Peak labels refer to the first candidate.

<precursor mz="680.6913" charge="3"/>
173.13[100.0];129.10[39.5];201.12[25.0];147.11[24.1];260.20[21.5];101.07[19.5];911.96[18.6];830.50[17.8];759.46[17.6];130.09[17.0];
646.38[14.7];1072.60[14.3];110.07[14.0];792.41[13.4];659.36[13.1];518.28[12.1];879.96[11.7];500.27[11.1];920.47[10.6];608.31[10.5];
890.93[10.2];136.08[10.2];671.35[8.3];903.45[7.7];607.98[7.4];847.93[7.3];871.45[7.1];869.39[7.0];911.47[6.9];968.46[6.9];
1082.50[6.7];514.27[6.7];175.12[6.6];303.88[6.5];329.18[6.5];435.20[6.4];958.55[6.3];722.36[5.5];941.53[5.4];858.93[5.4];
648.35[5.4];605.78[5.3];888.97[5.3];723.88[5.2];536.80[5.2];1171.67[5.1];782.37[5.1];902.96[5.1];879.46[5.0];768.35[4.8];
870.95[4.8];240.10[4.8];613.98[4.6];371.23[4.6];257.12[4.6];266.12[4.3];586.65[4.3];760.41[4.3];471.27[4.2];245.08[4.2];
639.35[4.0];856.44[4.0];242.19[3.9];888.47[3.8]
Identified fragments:
  147.11 y1 +K
  260.20 y2 +I
  518.28 y4 +EE
  646.38 y5 +K
  759.46 y6 +L
  830.50 y7 +A
  958.55 y8 +Q
  1072.60 y9 +N
  536.80 y9^2+
  1171.67 y10 +V
  723.88 y12^2+ +QM(ox)
  792.41 y13^2+ +H
  856.44 y14^2+ +Q
  920.47 y15^2+ +Q
  613.98 y15^3+
  201.12 b2 +TV
  329.18 b3 +Q
  722.36 b6 +QHQ
  869.39 b7 +M(ox)
  435.20 b7^2+
  968.46 b8 +V
  1082.50 b9 +N
  605.78 b10^2+ +Q
  890.93 b15^2+
  129.10 y1-18
  130.09 y1-17
  242.19 y2-18
  371.23 y3-18
  500.27 y4-18
  941.53 y8-17
  471.27 y8-17^2+
  760.41 y13-64^2+
  847.93 y14-17^2+
  888.47 y15-64^2+
  911.47 y15-18^2+
  911.96 y15-17^2+
  173.13 a2
  659.36 prec-64^3+
  257.12 int. QQ
  266.12 int. QH
  101.07 imm. Q
  110.07 imm. H
  888.97 y15-64^2+ M+1
Shortlist:
#1 TVQQHQM(ox)VNQALKEEIK | 99%
Theoretical neutral mass: 2039.0470 Da | Matched intensity: 80% | Bonds covered: 14 of 16 | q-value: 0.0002 | Protein's organism: Homo sapiens | Order not shown by the fragments: T1-V2

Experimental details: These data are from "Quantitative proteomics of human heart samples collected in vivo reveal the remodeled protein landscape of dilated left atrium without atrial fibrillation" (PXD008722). The analysed material came from Homo sapiens. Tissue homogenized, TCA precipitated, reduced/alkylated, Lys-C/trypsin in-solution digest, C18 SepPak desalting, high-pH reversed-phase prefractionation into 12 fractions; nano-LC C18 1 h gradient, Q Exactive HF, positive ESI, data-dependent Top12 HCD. Sample details: material: right atrium biopsy; clinical group: mitral valve regurgitation; fraction: 7. Digestion enzyme: trypsin. These are HCD spectra.